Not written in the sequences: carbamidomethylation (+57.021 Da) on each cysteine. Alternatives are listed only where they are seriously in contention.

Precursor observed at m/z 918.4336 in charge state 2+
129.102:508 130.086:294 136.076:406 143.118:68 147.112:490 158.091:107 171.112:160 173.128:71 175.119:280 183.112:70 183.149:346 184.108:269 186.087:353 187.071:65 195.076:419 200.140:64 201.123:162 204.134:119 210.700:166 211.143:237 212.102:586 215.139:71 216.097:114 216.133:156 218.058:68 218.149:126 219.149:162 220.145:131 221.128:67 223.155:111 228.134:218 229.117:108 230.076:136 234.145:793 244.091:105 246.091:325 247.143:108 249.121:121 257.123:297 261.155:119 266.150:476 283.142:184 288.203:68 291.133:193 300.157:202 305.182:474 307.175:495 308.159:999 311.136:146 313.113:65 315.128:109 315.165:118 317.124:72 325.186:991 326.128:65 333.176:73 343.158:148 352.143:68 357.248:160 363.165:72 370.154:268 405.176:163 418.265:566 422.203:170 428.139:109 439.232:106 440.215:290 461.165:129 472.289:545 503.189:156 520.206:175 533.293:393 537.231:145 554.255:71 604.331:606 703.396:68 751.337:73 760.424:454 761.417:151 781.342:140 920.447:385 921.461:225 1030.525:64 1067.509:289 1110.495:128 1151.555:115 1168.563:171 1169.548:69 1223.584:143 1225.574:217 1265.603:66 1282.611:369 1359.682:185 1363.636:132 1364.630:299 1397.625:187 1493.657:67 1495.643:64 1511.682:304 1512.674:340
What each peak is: y1-H2O at 129.102, y1-NH3 at 130.086, internal-VA-CO at 143.118, y1 at 147.112, internal-VA at 171.112, internal-PL-CO at 183.149, a2 at 184.108, internal-AD at 187.071, b2-NH3 at 195.076, internal-LN-CO at 200.140, internal-DL-CO at 201.123, internal-PL at 211.143, b2 at 212.102, internal-GGT at 216.097, y2-H2O at 216.133, internal-CG at 218.058, internal-TF-CO at 221.128, internal-LN at 228.134, internal-DL at 229.117, internal-ND at 230.076, y2 at 234.145, internal-TF at 249.121, internal-ADL at 300.157, y3 at 305.182, b3-H2O at 307.175, b3-NH3 at 308.159, b3 at 325.186, internal-LND at 343.158, internal-GGTF at 363.165, y4 at 418.265, b4-NH3 at 422.203, b4 at 439.232, internal-PLND at 440.215, y5 at 533.293, b5-NH3 at 537.231, b5 at 554.255, y6 at 604.331, y7 at 703.396, b8-H2O at 751.337, y8 at 760.424, y9 at 920.447, y10 at 1067.509, y11 at 1168.563, y12 at 1225.574, y13 at 1282.611, y14 at 1397.625, y15-H2O at 1493.657, y15 at 1511.682, y15 isotope at 1512.674
Call: NPLNDGGTFCGVADLASK
Chance of being right: 0.99
PTMs: only the fixed ones
Chemical formula: C77H122N22O28S
Calculated monoisotopic mass: 1834.8520 Da
Intensity explained: 63%
Bond coverage: 16 of 17
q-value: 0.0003
Precursor neutral mass: 1834.853 Da

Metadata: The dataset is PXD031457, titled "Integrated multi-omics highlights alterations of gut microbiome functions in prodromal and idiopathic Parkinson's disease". Fecal proteins reduced (DTT), alkylated (iodoacetamide), SP3 bead clean-up, trypsin digestion, two peptide elution fractions; nanoLC on Acclaim PepMap C18 coupled via TriVersa NanoMate to Q Exactive HF, full MS 350-1550 m/z at 120,000 resolution, label-free. Proteins were cut into peptides with trypsin. Spectrometer: Q Exactive HF.